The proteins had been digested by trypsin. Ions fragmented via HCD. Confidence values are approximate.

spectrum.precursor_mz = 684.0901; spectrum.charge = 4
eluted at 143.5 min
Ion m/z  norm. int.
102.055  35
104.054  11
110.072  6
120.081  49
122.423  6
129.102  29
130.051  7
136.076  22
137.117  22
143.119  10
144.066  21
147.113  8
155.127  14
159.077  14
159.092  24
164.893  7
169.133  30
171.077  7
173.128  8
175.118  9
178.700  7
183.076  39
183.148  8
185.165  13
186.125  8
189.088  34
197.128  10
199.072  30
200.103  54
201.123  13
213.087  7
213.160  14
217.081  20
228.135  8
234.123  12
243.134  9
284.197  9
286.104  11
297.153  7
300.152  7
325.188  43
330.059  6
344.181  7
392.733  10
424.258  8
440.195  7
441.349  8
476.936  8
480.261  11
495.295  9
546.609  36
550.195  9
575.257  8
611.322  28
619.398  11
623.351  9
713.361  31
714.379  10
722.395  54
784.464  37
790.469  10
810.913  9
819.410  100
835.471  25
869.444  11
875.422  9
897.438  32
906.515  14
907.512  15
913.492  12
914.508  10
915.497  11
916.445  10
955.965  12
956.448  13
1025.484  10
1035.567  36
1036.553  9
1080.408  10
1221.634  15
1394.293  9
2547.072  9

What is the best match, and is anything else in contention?
AQPVQVAEGSEPDGFWEALGGKAAYR - confident

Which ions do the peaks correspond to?
y15++	819.410
b2	200.103
y7	722.395
imm F	120.081
int QPV	325.188
b2-NH3	183.076
y15+++	546.609
y10	1035.567
imm E	102.055
int SE-CO	189.088
y13++	713.361
int SE-H2O	199.072
int PV-CO	169.133
y11++	611.322
y8	835.471
imm W	159.092
imm Y	136.076
int SE	217.081
y9 13C	907.512
y11	1221.634
y9	906.515
y18++	955.965
y4	480.261
int PV	197.128
int PVQVA	495.295
b6	623.351
y1	175.118
y16-NH3++	875.422
int VQ	228.135
int GK	186.125
int PVQV	424.258
int PD	213.087
b3	297.153

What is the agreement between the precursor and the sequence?
The m/z calculates to 684.0871, so the error is +4.3 ppm.

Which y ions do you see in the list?
y1, y4, y7, y8, y9, y10, y11, y13, y15 and y18.